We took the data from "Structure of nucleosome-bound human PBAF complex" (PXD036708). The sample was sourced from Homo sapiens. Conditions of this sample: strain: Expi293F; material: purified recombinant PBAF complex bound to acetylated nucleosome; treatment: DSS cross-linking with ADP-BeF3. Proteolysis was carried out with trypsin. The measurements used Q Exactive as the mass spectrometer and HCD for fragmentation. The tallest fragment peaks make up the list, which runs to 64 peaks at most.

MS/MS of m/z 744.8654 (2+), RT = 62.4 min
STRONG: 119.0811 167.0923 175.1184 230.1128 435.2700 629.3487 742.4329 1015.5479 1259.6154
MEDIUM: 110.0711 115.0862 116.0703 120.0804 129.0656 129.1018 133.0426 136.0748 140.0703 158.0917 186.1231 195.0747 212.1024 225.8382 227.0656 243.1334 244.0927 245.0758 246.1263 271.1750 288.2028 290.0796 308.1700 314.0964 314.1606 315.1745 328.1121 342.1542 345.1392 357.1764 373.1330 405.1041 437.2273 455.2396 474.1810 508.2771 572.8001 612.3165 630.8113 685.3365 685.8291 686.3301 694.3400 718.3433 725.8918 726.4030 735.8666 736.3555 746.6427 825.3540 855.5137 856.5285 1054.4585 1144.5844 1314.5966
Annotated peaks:
175.1184: y1+ +R
288.2028: y2+ +L
435.2700: y3+ +F
629.3487: y4+ +H[Carbamidomethyl]
742.4329: y5+ +L
855.5137: y6+ +I
1015.5479: y7+ +C[Carbamidomethyl]
508.2771: y7++
1144.5844: y8+ +E
572.8001: y8++
1259.6154: y9+ +D
694.3400: y10++ +Q
230.1128: b2+ +TQ
345.1392: b3+ +D
474.1810: b4+ +E
1054.4585: b8+
158.0917: y1-NH3+
271.1750: y2-NH3+
685.3365: y10-H2O++
685.8291: y10-NH3++
212.1024: b2-H2O+
328.1121: b3-NH3+
736.3555: precursor-NH3++
227.0656: int(DE-H2O)
244.0927: int(QD)
245.0758: int(DE)
290.0796: int(EC[Carbamidomethyl])
308.1700: int(LH[Carbamidomethyl])
314.1606: int(H[Carbamidomethyl]F-CO)
342.1542: int(H[Carbamidomethyl]F)
373.1330: int(QDE)
405.1041: int(DEC[Carbamidomethyl])
455.2396: int(LH[Carbamidomethyl]F)
110.0711: Imm-H
120.0804: Imm-F
133.0426: Imm-C(cam)
686.3301: y10-NH3++ 13C
Shortlist:
  TQDEC[Carbamidomethyl]ILH[Carbamidomethyl]FLR | fairly confident, 90%
Mods: carbamidomethylation on C5 and carbamidomethylation on H8 | Elemental formula: C64H101N19O20S | Calculated monoisotopic mass: 1487.7191 Da | Mass error: -1.9 ppm | Intensity explained: 64% | Bonds covered: 10 of 10 | Residues the ladder does not order: none